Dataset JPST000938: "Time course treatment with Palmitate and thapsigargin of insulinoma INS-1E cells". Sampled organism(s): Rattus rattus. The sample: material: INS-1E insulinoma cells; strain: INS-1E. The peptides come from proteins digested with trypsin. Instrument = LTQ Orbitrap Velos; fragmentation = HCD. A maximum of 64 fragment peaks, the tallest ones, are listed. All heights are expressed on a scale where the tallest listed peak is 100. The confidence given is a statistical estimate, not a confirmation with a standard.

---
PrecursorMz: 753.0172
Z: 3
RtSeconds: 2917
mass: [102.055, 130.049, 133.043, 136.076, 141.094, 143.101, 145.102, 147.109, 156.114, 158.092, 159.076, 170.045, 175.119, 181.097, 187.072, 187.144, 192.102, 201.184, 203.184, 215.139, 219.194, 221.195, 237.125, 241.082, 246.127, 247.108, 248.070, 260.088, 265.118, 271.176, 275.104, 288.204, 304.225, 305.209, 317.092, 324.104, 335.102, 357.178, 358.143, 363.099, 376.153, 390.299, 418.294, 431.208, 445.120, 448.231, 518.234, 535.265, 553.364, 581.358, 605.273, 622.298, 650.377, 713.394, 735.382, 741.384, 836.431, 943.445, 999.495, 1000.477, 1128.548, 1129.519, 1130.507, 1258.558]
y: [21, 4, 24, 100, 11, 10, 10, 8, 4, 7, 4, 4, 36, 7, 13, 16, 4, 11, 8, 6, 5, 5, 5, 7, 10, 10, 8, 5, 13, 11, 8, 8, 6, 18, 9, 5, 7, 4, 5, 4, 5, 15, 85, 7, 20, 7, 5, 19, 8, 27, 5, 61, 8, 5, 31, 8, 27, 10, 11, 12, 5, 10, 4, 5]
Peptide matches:
1) [+304.2054]-IYC[+57.0215]SDGEEYTISSC[+57.0215]IR [99%]
Molecular formula: C88[13C]7H149N24[15N]O34S2
Theoretical neutral mass: 2256.0345 Da
Precursor mass error: -2.1 ppm
Intensity explained: 81%
Bond coverage: 14 of 15
Protein match: Protein Abitram (Abitram, D4AE08)
Location: 113-128
Explained peaks: y1 +R 175.119 | y2 +I 288.204 | y3 +C[+57.0215] 448.231 | y4 +S 535.265 | y5 +S 622.298 | y6 +I 735.382 | y7 +T 836.431 | y8 +Y 999.495 | y9 +E 1128.548 | b1 +[+304.2054]-I 418.294 | b2 +Y 581.358 | b3 +C[+57.0215] 741.384 | b5 +SD 943.445 | b6 +G 1000.477 | b7 +E 1129.519 | b8 +E 1258.558 | y1-NH3 158.092 | y2-NH3 271.176 | y3-NH3 431.208 | y4-NH3 518.234 | y5-NH3 605.273 | a1 390.299 | a2 553.364 | a3 713.394 | GE-CO internal 159.076 | GE internal 187.072 | TI-CO internal 187.144 | TI internal 215.139 | YT-CO internal 237.125 | YT-H2O internal 247.108 | C[+57.0215]S internal 248.070 | SDG internal 260.088 | YT internal 265.118 | SSC[+57.0215]-H2O internal 317.092 | YC[+57.0215] internal 324.104 | SSC[+57.0215] internal 335.102 | C[+57.0215]SD internal 363.099 | imm(E) 102.055 | imm(C(cam)) 133.043 | imm(Y) 136.076 | tag ion 305.209 | b7 13C 1130.507